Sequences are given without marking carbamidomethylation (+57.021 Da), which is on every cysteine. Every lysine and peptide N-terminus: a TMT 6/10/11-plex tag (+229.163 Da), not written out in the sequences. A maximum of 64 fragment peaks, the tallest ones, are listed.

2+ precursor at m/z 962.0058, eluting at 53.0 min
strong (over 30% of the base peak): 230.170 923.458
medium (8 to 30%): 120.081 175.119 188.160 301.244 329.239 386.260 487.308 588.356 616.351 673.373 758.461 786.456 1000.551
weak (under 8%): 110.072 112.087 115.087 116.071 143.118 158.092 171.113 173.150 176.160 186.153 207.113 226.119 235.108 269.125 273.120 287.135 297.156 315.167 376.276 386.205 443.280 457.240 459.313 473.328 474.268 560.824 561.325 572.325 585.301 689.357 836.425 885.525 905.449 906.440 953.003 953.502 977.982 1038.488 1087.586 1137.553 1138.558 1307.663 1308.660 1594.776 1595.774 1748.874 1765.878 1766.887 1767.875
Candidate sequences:
  VGTEGLVDSFSQGLER [confident]
PTMs: only the fixed ones | Molecular formula: C80[13C]4H136N21[15N]O29 | Calculated mass: 1921.9948 Da | Precursor mass error: +1.2 ppm | Bond coverage: 12 of 15 | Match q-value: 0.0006 | Source protein: Serine/threonine-protein phosphatase 6 regulatory subunit 2 (Ppp6r2, Q8R3Q2) | Protein positions: 281-296 | Observed mass: 1921.997 Da | Order not fixed by the main ion series: S11-Q12, G13-E15
Peak labels: imm(R-NH3) at 112.087; imm(F) at 120.081; internal GL-CO at 143.118; y1-NH3 at 158.092; internal GL at 171.113; y1 at 175.119; internal SF-CO at 207.113; cleaved tag at 230.170; internal SF at 235.108; internal SQG at 273.120; y2-NH3 at 287.135; a1 at 301.244; b1 at 329.239; internal SQGL at 386.205; b2 at 386.260; y4-NH3 at 457.240; a3 at 459.313; y4 at 474.268; b3 at 487.308; y5-NH3 at 585.301; a4 at 588.356; b4 at 616.351; b5 at 673.373; y6 at 689.357; a6 at 758.461; b6 at 786.456; y7 at 836.425; b7 at 885.525; y8-H2O at 905.449; y8-NH3 at 906.440; y8 at 923.458; prec-H2O²⁺ at 953.003; prec-H2O²⁺ M+1 at 953.502; b8 at 1000.551; y9 at 1038.488; b9 at 1087.586; y10 at 1137.553; y10 M+1 at 1138.558; y12 at 1307.663; y12 M+1 at 1308.660; y15 at 1594.776; y15 M+1 at 1595.774

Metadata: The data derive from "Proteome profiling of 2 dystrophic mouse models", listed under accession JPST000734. The sample was sourced from Mus musculus. Experimental condition: strain: C57BL/6 background; material: tibialis anterior muscle; health: mixed: healthy and Duchenne muscular dystrophy models; time: 80 weeks of age; multiplexed genotypes: wild type, mdx, mdx52 (3 mice each); fraction: IEF fraction 23. Protein digestion was performed with trypsin. Instrument and fragmentation method: Q Exactive, HCD.